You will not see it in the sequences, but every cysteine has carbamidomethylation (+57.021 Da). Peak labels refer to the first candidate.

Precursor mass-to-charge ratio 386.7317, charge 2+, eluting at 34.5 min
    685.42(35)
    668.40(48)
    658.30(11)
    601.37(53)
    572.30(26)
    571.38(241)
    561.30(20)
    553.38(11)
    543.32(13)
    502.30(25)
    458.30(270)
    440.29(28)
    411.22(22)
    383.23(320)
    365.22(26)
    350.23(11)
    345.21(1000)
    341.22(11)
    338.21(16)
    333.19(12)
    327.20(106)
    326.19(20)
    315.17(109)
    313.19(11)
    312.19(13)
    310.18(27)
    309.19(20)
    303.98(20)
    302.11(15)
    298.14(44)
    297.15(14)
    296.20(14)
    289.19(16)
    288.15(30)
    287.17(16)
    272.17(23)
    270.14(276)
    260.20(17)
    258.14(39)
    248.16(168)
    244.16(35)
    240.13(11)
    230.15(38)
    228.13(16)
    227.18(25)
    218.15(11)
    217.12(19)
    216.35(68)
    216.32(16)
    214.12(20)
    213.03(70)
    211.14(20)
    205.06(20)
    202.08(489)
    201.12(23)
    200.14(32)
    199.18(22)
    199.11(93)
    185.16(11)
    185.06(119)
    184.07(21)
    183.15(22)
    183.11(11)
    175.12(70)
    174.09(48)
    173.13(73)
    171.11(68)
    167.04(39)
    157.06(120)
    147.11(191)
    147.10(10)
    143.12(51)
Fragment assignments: y1 +K = 147.11 | y2 +T = 248.16 | y3 +P = 345.21 | y4 +L = 458.30 | y5 +L = 571.38 | y6 +N = 685.42 | b2 +SN = 202.08 | b3 +L = 315.17 | y2-H2O = 230.15 | y3-H2O = 327.20 | y4-H2O = 440.29 | y5-H2O = 553.38 | y6-NH3 = 668.40 | b2-H2O = 184.07 | b2-NH3 = 185.06 | b3-H2O = 297.15 | b3-NH3 = 298.14 | b4-NH3 = 411.22 | a2 = 174.09 | a3 = 287.17 | internal PT-CO = 171.11 | internal LP-CO = 183.15 | internal PT = 199.11 | internal LL-CO = 199.18 | internal NL-CO = 200.14 | internal LP = 211.14 | internal LL = 227.18 | internal NL = 228.13 | internal LPT = 312.19 | internal NLL = 341.22
Top candidate: SNLLPTK
Match confidence: 0.99
Other candidates: none close
Calculated monoisotopic mass: 771.4491 Da
Explained intensity: 66%
Observed mass: 771.449 Da
Residues whose order the peaks leave open: none

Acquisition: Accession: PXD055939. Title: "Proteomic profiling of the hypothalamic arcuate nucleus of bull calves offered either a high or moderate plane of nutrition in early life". The sample is from Bos taurus. Sample details: material: hypothalamic arcuate nucleus. The peptides result from digestion with trypsin. The peptide ions were fragmented by HCD; the mass spectrometer was Q Exactive HF.